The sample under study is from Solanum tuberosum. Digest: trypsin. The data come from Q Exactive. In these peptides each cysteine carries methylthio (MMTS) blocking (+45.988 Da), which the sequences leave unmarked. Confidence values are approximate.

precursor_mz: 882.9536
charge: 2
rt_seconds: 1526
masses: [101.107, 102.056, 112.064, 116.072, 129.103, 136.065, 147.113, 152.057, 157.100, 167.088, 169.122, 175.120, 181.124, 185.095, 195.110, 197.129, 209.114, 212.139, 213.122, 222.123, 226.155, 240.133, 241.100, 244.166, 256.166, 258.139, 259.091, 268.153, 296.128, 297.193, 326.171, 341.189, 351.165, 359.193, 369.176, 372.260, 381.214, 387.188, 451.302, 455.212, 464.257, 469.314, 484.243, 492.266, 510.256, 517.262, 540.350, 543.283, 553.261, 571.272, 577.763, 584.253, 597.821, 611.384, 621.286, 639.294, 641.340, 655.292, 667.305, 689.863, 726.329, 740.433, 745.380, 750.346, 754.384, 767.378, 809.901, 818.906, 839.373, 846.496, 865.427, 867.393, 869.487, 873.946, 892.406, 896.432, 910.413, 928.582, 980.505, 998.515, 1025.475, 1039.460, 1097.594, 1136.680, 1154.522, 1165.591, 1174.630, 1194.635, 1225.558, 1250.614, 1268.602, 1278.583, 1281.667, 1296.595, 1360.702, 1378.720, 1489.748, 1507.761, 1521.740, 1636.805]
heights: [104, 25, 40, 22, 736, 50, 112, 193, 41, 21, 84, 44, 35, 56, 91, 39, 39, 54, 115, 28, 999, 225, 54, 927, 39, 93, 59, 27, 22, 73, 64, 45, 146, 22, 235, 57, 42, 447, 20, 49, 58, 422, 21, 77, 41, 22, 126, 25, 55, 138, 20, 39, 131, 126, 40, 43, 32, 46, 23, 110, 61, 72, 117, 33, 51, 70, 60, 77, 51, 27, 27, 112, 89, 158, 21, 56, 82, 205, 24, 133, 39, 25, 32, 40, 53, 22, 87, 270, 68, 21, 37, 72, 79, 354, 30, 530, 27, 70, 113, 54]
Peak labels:
101.107: a1
102.056: E immonium
129.103: y1-H2O
147.113: y1
197.129: internal PV
226.155: y2-H2O
240.133: b2-H2O
244.166: y2
259.091: internal EE
297.193: internal APK
326.171: internal PVE
359.193: a3
369.176: b3-H2O
372.260: y3
381.214: internal PSPV
387.188: b3
451.302: y4-H2O
455.212: internal PVEE
469.314: y4
484.243: b4
510.256: internal PSPVE
540.350: y5
553.261: b5-H2O
571.272: b5
577.763: b10^2
584.253: internal PVEEE
597.821: y11^2
611.384: y6
639.294: internal PSPVEE
641.340: y12^2
655.292: internal PVEEEA
689.863: y13^2
740.433: y7
745.380: y14-H2O^2
754.384: y14^2
809.901: b15^2
818.906: y15^2
873.946: prec-H2O^2
896.432: b8
980.505: y9-H2O
998.515: y9
1025.475: b9
1154.522: b10
1194.635: y11
1225.558: b11
1268.602: a12
1278.583: b12-H2O
1281.667: y12
1296.595: b12
1360.702: y13-H2O
1378.720: y13
1489.748: y14-H2O
1507.761: y14
1521.740: b14
1636.805: y15
Possible sequences:
1) KEEPSPVEEEAAPKPK (0.99)
Elemental formula: C77H125N19O28 | Precursor mass error: -0.8 ppm | Explained intensity: 76% | Measured neutral mass: 1763.893 Da